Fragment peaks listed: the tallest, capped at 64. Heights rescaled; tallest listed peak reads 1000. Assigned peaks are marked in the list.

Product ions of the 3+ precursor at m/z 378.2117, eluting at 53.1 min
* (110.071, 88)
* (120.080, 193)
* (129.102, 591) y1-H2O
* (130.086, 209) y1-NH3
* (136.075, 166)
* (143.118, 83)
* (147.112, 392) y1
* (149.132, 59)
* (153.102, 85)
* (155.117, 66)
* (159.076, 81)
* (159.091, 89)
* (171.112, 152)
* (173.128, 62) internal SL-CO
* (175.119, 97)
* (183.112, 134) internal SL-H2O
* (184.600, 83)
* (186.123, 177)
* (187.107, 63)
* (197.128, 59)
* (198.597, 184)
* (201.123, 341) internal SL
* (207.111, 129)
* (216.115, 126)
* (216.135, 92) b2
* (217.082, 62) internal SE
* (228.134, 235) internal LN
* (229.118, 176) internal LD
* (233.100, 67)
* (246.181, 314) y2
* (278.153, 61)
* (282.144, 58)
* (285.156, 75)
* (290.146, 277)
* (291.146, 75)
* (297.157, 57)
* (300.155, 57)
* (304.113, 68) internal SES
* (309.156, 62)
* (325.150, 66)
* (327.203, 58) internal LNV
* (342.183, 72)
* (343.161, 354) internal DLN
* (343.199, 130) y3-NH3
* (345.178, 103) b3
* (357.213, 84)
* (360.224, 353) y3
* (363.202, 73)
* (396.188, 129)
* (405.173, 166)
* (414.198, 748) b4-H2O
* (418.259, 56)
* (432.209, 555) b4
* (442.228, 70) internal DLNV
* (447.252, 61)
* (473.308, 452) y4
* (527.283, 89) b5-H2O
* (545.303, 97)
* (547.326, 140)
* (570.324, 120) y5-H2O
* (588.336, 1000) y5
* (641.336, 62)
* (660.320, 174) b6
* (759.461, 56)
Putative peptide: KSESLDLNVK
Reliability: 0.99
Modified residues: none
Elemental formula: C48H85N13O18
Error: -0.2 ppm
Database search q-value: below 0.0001
From protein: Ferredoxin (ABID13_005700, A0A3E2VB68)
Organism: Enterocloster citroniae

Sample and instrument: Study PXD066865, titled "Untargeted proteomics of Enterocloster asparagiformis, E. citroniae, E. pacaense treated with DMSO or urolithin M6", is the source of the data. Sample conditions: material: cell lysate; treatment: vehicle (DMSO); time: 4 h. Digested with trypsin. Source instrument: Orbitrap Fusion.